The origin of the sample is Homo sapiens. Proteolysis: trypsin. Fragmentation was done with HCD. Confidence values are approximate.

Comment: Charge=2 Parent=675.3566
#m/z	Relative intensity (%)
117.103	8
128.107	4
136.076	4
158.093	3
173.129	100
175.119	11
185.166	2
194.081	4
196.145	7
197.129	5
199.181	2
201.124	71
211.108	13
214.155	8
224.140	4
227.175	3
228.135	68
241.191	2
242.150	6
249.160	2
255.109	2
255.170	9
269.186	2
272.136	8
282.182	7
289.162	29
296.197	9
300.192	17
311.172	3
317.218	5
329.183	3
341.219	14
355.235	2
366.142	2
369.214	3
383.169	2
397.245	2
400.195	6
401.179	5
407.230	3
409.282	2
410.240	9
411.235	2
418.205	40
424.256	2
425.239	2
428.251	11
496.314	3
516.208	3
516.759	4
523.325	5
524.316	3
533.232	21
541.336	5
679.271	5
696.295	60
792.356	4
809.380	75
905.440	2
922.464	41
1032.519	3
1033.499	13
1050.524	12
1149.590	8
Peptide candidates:
1. SLVQIIYDENR (uncertain, 50%)
2. SIVQIIYDENR (uncertain, 50%)
The I/L forms fit the peaks equally well.
Precursor neutral mass: 1348.699 Da
Annotation, assuming the first: 136.076 is Y immonium; 158.093 is y1-NH3; 173.129 is a2; 175.119 is y1; 199.181 is internal II-CO; 201.124 is b2; 214.155 is internal QI-CO; 227.175 is internal II; 228.135 is internal VQ; 242.150 is internal QI; 272.136 is y2-NH3; 282.182 is b3-H2O; 289.162 is y2; 300.192 is b3; 341.219 is internal LVQ; 355.235 is internal QII; 400.195 is y3-H2O; 401.179 is y3-NH3; 410.240 is b4-H2O; 418.205 is y3; 428.251 is b4; 516.208 is y4-NH3; 516.759 is y8-H2O++; 523.325 is b5-H2O; 533.232 is y4; 541.336 is b5; 679.271 is y5-NH3; 696.295 is y5; 792.356 is y6-NH3; 809.380 is y6; 905.440 is y7-NH3; 922.464 is y7; 1032.519 is y8-H2O; 1033.499 is y8-NH3; 1050.524 is y8; 1149.590 is y9